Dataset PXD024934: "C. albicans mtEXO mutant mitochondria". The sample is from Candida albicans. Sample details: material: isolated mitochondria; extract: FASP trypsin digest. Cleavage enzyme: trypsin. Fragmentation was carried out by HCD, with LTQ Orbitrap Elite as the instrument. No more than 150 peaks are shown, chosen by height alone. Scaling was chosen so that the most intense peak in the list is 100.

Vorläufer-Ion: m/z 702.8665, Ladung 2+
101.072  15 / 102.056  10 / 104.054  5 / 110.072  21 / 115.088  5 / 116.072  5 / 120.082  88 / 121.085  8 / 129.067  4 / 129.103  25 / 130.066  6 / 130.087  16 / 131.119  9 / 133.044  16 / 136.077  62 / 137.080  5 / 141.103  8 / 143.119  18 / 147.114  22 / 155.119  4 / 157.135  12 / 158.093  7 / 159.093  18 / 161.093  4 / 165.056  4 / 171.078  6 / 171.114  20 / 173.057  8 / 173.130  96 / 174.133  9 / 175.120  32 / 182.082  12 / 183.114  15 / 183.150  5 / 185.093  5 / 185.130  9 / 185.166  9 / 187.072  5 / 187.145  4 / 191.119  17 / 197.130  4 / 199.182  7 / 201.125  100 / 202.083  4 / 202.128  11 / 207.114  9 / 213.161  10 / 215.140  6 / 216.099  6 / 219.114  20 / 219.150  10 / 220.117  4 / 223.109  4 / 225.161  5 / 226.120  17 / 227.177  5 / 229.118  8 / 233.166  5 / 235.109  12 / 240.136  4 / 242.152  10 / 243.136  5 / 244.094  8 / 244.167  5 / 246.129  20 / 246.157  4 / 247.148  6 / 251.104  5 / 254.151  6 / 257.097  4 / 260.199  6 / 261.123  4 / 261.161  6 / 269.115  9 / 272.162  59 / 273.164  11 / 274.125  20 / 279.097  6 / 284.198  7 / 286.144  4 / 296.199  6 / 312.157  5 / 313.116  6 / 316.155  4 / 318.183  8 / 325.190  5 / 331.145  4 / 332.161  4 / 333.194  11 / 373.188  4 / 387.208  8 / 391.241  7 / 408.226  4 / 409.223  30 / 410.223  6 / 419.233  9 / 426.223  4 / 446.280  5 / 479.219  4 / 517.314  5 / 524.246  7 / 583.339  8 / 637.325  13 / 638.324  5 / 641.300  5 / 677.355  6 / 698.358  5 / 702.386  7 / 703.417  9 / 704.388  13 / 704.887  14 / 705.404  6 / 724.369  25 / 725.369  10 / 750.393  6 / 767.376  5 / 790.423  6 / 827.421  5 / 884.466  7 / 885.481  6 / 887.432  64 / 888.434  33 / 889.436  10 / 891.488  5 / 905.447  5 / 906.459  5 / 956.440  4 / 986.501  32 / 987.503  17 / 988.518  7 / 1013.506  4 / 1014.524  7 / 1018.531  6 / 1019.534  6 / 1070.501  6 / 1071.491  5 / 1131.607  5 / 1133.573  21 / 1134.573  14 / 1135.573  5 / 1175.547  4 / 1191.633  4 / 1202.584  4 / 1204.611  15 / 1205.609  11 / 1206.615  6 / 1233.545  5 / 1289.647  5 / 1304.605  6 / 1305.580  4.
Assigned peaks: imm. F 120.082; imm. F iso1 121.085; imm. Y 136.077; imm. Y iso1 137.080; internal LA-CO 157.135; y1-NH3 158.093; a2 173.130; a2 iso1 174.133; y1 175.120; b2-H2O 183.114; internal LA 185.130; internal AF-CO 191.119; b2 201.125; b2 iso1 202.128; internal YA-CO 207.114; internal AF 219.114; internal FV-CO 219.150; internal AF iso1 220.117; internal YS-CO 223.109; internal LD 229.118; internal YA 235.109; a3 244.167; y2 246.157; internal FV 247.148; internal YS 251.104; b3-H2O 254.151; b3 272.162; b3 iso1 273.164; internal DY 279.097; internal SLD 316.155; internal AFV 318.183; y3 409.223; y3 iso1 410.223; b4 419.233; internal YSLD 479.219; y4 524.246; y6 724.369; y6 iso1 725.369; b7-H2O 750.393; y7 887.432; y7 iso1 888.434; y7 iso2 889.436; y8 986.501; y8 iso1 987.503; y9 1133.573; y9 iso1 1134.573; y9 iso2 1135.573; y10 1204.611; y10 iso1 1205.609; y10 iso2 1206.615
Best match: SLAFVYSLDYAR (firm, 99%)
Mods: none
Theoretical neutral mass: 1403.7085 Da
Precursor mass error: +7.1 ppm
Intensity explained: 56%
Cleavages seen: 9 of 11
Organism: Candida albicans
Neutral mass: 1403.718 Da
Residues the ladder does not order: S1-L2, S7-L8